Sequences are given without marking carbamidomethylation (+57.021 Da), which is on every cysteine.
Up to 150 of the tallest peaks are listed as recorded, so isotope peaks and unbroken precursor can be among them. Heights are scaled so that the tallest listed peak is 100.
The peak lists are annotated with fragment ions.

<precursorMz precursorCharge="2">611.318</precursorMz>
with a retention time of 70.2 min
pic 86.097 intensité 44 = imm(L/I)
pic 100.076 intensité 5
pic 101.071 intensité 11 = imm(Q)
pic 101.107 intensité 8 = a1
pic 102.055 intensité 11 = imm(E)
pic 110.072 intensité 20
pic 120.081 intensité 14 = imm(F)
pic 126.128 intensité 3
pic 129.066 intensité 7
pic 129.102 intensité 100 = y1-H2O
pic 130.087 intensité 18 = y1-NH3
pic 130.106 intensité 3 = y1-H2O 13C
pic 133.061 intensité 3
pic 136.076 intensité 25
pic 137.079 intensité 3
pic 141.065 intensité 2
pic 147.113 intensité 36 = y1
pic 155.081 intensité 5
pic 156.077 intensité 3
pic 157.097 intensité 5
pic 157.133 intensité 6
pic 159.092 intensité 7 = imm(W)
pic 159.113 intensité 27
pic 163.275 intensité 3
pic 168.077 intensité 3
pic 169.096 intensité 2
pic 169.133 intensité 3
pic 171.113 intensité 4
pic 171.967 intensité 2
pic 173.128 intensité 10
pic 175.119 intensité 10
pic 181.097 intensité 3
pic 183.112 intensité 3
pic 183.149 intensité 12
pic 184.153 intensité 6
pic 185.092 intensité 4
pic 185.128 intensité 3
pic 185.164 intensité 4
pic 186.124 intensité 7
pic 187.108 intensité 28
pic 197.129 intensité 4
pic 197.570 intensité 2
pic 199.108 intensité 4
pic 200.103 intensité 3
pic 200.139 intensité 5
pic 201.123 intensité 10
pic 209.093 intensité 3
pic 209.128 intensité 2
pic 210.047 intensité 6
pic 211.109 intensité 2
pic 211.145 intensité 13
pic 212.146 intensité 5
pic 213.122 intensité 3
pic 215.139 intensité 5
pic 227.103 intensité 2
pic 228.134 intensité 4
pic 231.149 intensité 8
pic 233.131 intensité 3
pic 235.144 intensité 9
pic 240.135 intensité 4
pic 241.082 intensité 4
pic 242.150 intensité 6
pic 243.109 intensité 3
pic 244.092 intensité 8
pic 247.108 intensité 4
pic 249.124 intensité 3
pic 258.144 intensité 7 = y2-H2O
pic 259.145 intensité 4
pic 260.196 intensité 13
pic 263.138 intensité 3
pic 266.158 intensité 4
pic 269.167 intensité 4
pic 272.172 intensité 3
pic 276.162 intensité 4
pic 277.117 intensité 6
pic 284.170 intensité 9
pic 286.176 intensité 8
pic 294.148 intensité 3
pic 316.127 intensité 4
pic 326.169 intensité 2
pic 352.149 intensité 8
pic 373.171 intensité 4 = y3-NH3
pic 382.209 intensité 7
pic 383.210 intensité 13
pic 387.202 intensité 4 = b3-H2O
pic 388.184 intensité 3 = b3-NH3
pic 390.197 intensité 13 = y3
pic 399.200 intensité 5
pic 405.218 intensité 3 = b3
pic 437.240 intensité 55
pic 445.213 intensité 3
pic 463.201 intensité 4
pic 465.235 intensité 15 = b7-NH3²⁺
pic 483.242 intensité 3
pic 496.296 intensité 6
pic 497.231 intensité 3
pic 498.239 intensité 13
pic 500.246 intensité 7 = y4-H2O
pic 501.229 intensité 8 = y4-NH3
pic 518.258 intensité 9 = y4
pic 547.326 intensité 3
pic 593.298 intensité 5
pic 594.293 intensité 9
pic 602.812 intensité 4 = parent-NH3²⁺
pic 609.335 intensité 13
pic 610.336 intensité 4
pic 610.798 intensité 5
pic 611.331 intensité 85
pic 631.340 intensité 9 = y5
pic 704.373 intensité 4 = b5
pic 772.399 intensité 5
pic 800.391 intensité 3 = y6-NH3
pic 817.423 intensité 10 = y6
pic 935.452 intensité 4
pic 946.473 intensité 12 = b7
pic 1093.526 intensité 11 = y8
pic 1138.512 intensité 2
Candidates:
1. KFEWLQNEK	confident, 99%
PTMs: none
Bond coverage: 7 of 8
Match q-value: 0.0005
From protein: Vitellogenin-6 (vit-6, P18948)
Protein's organism: Caenorhabditis elegans
Residues the ladder does not order: F2-E3

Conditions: Species in the dataset: Caenorhabditis elegans and Homo sapiens. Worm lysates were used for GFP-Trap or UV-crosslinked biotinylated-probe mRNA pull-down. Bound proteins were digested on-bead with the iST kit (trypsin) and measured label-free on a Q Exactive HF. Proteolytic enzyme: trypsin. Fragmentation by HCD; spectra measured on Q Exactive HF.